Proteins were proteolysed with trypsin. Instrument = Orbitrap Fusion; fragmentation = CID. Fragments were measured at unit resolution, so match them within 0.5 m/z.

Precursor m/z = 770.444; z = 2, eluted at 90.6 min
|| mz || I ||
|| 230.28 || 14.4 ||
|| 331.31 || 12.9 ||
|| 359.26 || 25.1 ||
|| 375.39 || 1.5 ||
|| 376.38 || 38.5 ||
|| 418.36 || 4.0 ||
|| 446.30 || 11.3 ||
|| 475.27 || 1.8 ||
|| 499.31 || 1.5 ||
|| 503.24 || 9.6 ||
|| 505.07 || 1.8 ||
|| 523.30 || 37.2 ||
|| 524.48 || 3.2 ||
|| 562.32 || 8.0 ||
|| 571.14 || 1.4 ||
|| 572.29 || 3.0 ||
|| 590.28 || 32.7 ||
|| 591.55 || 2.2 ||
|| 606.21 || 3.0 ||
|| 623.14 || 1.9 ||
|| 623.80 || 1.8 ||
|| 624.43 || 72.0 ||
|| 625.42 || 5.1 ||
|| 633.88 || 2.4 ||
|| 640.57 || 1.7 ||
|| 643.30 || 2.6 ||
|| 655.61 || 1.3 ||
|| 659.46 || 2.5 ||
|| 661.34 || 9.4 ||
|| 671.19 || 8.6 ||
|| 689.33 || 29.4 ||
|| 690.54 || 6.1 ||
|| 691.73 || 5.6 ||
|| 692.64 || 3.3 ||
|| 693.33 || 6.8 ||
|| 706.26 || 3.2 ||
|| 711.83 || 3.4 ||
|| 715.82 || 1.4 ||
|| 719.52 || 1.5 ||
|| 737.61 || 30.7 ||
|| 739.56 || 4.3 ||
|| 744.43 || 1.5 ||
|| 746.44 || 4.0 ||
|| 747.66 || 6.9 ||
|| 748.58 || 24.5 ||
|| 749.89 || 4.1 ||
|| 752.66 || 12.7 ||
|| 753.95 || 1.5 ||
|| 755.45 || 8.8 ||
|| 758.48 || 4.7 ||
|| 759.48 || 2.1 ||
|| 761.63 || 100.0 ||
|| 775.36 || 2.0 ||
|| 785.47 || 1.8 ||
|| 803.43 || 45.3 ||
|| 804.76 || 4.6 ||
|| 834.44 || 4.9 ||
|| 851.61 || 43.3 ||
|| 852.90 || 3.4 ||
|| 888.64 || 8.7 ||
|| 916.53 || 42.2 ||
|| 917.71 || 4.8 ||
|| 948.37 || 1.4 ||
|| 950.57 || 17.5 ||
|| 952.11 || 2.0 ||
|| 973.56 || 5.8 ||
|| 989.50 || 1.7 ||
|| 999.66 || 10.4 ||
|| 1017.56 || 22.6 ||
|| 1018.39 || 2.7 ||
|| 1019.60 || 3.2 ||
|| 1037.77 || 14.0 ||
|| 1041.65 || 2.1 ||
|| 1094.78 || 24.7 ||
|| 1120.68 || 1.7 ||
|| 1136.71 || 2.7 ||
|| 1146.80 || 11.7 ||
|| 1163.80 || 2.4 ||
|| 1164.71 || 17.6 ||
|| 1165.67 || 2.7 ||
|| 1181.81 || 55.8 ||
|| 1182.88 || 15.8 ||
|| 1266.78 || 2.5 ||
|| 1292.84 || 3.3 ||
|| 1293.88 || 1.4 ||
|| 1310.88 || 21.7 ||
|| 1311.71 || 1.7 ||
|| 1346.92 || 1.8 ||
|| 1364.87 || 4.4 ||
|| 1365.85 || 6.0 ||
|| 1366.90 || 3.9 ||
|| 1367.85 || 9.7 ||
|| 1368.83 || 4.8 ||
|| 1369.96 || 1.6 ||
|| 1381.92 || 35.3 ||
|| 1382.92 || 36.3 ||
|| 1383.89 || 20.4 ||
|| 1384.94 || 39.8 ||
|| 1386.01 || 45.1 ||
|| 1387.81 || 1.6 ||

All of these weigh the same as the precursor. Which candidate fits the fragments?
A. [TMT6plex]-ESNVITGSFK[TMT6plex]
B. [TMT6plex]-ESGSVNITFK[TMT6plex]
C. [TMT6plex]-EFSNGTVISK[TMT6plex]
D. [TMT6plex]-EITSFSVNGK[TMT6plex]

[TMT6plex]-ESGSVNITFK[TMT6plex], candidate B.

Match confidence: 0.99
Marked peaks:
| m/z | ion |
|---|---|
| 376.38 | y1 |
| 523.30 | y2 |
| 624.43 | y3 |
| 737.61 | y4 |
| 851.61 | y5 |
| 950.57 | y6 |
| 1037.77 | y7 |
| 1094.78 | y8 |
| 1181.81 | y9 |
| 591.55 | y9^2+ |
| 359.26 | b1 |
| 446.30 | b2 |
| 503.24 | b3 |
| 590.28 | b4 |
| 689.33 | b5 |
| 803.43 | b6 |
| 916.53 | b7 |
| 1017.56 | b8 |
| 1164.71 | b9 |
| 834.44 | y5-17 |
| 1019.60 | y7-18 |
| 1163.80 | y9-18 |
| 572.29 | b4-18 |
| 999.66 | b8-18 |
| 1146.80 | b9-18 |
| 331.31 | a1 |
| 418.36 | a2 |
| 562.32 | a4 |
| 661.34 | a5 |
| 1136.71 | a9 |
| 761.63 | p-18^2+ |
| 524.48 | y2 isotope |
| 625.42 | y3 isotope |
| 917.71 | b7 isotope |
| 1018.39 | b8 isotope |
| 1165.67 | b9 isotope |
| 1182.88 | y9 isotope |